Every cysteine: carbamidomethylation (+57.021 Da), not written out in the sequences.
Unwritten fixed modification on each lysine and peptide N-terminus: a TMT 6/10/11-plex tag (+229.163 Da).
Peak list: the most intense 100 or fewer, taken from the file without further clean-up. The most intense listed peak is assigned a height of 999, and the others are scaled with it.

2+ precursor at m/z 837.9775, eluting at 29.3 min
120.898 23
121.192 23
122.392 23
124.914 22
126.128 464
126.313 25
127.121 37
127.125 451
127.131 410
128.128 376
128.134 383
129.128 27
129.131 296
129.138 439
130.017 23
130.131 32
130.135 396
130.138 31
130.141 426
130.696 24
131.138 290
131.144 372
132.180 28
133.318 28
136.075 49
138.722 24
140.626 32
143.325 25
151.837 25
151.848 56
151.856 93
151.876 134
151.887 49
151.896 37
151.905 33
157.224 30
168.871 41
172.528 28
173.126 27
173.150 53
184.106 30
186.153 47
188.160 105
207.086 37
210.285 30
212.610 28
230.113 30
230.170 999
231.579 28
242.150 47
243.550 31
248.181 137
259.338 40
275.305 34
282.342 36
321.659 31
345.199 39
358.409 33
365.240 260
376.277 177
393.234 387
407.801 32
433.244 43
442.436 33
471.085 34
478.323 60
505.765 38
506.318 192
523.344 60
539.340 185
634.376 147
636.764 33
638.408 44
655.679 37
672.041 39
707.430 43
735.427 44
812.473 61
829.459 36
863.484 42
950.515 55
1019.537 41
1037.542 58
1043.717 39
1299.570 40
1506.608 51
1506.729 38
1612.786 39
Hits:
1. YLQTQSSVYK | 99%
Modified residues: only the fixed ones; Formula: C71[13C]8H125N15[15N]2O22; Precursor mass error: +0.6 ppm; Matched intensity: 77%; Measured neutral mass: 1673.940 Da; Stretches of unproven order: none
Explained peaks:
126.128  tag reporter
127.121  tag reporter
127.125  tag reporter
127.131  tag reporter
128.128  tag reporter
128.134  tag reporter
129.128  tag reporter
129.131  tag reporter
129.138  tag reporter
130.131  tag reporter
130.135  tag reporter
130.138  tag reporter
130.141  tag reporter
131.138  tag reporter
131.144  tag reporter
136.075  immonium Y
230.170  whole tag
365.240  a1
376.277  y1
393.234  b1
478.323  a2
506.318  b2
539.340  y2
634.376  b3
638.408  y3
707.430  y4-H2O
735.427  b4
812.473  y5
829.459  prec-NH3^2+
863.484  b5
950.515  b6
1019.537  b7-H2O
1037.542  b7

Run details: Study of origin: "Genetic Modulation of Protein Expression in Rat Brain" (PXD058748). The specimen is from Rattus norvegicus. Experimental condition: material: whole brain. The proteins had been digested by trypsin. Instrument: Orbitrap Fusion (fragmentation by HCD).